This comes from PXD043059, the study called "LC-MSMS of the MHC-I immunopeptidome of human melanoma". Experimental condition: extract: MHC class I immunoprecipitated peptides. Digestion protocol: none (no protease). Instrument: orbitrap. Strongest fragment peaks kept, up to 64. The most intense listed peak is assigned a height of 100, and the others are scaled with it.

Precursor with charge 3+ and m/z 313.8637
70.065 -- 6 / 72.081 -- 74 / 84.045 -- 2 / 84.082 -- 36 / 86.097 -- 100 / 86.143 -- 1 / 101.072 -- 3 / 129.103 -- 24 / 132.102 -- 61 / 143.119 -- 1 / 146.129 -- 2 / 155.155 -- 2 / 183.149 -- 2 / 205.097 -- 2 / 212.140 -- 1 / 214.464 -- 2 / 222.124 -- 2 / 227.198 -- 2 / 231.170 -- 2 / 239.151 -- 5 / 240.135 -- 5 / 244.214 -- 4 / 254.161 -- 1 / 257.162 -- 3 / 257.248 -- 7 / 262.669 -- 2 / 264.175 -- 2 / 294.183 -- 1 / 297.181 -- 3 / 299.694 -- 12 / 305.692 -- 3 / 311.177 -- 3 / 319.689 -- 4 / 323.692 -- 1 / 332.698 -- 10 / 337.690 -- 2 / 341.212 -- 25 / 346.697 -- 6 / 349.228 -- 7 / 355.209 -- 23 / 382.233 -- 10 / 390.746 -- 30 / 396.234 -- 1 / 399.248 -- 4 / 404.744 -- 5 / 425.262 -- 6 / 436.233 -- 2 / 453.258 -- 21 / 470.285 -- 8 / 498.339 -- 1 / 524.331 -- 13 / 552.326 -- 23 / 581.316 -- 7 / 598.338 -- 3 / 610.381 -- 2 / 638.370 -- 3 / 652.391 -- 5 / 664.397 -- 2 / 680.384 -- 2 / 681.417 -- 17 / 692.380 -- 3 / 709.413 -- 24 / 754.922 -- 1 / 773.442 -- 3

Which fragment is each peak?
132.102 = y1 +L, 231.170 = y2 +V, 257.162 = b2 +KQ, 638.370 = b6, 319.689 = b6(2+), 709.413 = b7 +A, 355.209 = b7(2+), 404.744 = b8(2+) +V, 239.151 = b2-18, 240.135 = b2-17, 311.177 = b6-17(2+), 692.380 = b7-17, 346.697 = b7-17(2+), 396.234 = b8-17(2+), 610.381 = a6, 681.417 = a7, 254.161 = internal-PR, 453.258 = internal-PRGAA, 552.326 = internal-PRGAAV, 70.065 = immonium P, 72.081 = immonium V, 84.045 = immonium Q-17, 84.082 = immonium K-17, 86.097 = immonium L/I, 101.072 = immonium Q

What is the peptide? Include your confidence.
- KQPRGAAVL (prob. 0.95)

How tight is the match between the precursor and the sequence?
Error in ppm: +3.3 (calculated m/z 313.8627).

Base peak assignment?
That's immonium L/I at m/z 86.097, in other words the immonium ion of leucine or isoleucine.